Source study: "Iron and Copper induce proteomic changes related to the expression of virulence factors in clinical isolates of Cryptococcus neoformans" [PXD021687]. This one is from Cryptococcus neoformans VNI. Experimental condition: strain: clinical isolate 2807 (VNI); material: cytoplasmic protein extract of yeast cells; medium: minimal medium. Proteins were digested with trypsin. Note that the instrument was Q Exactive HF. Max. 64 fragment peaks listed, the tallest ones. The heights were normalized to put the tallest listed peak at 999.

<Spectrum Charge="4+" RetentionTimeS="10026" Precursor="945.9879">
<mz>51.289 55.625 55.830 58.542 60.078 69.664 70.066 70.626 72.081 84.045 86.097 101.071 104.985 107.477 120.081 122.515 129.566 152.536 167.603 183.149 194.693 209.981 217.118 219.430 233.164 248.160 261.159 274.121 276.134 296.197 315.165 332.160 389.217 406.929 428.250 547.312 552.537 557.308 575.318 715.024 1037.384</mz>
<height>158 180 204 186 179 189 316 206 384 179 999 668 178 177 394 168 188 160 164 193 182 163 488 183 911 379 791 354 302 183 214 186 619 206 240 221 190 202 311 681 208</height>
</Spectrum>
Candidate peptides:
  LFQSVIPSITSVDAVHLHFVNPTSDEAESLLADTK	0.60
  something else	0.40
Precursor neutral mass: 3779.922 Da
Assigned peaks: 248.160 -> y2; 547.312 -> y5; 261.159 -> b2; 389.217 -> b3; 575.318 -> b5; 557.308 -> b5-H2O; 233.164 -> a2; 276.134 -> int FQ; 315.165 -> int QSV; 428.250 -> int QSVI; 70.066 -> P immonium; 72.081 -> V immonium; 84.045 -> E-H2O immonium; 86.097 -> L/I immonium; 101.071 -> Q immonium; 120.081 -> F immonium